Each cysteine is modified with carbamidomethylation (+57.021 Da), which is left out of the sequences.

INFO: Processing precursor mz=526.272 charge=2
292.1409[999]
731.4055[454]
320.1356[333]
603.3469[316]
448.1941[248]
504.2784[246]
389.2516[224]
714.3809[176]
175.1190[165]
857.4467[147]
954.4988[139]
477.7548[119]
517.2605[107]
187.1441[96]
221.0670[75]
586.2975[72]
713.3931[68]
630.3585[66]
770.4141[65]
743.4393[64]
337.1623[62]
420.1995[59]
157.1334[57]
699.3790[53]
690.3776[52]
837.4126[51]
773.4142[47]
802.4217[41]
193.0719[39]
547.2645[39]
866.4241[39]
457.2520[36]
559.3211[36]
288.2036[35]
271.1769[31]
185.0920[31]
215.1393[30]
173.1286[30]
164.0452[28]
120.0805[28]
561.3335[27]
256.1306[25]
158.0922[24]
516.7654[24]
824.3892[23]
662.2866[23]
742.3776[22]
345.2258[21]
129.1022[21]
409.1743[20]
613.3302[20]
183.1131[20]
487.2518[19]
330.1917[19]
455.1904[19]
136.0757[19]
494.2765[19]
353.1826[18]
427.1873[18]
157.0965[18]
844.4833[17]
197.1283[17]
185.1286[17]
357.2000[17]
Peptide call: IAVGYVCNR, 0.50 / TLM(+15.99)ETTLAR, 0.10
Another sequence also explains some of the peaks.
Observed mass: 1050.529 Da
Identified fragments, taking the likeliest candidate: b(6) at 603.3469, b(5) at 504.2784, y(1) at 175.1190, prec-H2O²⁺ at 517.2605, a(2) at 157.1334, y(1)-NH3 at 158.0922, imm. Y at 136.0757, b(2) at 185.1286

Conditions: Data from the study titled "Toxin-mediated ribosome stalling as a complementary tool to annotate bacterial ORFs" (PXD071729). Origin (species): Mycobacterium tuberculosis H37Rv. The digestion used trypsin. Measurements were performed with Orbitrap Eclipse as the instrument.